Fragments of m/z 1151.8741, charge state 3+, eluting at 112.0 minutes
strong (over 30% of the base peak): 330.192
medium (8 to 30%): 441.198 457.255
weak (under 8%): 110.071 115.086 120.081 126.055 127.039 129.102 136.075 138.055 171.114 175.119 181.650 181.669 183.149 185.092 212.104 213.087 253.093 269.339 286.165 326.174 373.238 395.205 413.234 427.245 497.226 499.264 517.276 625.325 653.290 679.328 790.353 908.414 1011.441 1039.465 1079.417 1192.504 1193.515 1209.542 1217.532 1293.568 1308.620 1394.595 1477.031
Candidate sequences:
  LGADEAVHDMLGVTPDLDPITTLC[Carbamidomethyl]EHEEYGR | probable, 90%
Theoretical neutral mass: 3452.5864 Da
Mass error: +4.1 ppm
Organism: Mycobacterium tuberculosis
Observed mass: 3452.600 Da
Residues whose order the peaks leave open: L1-G2, A3-D9, L11-G12, T14-I20, C24-E25, Y29-G30
Marked peaks:
ion	m/z
y1	175.119
y3	395.205
y5	653.290
y6	790.353
y8	1079.417
y9	1192.504
y10	1293.568
y11	1394.595
b2	171.114
b9	908.414
b10	1039.465
b12	1209.542
b13	1308.620
int. PDL	326.174
int. PDLD	441.198
H immonium	110.071
Y immonium	136.075
y9 isotope	1193.515

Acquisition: Sampled organism(s): Mycobacterium tuberculosis H37Rv. Digestion of the proteins employed trypsin. What were the spectra measured on? Orbitrap Eclipse.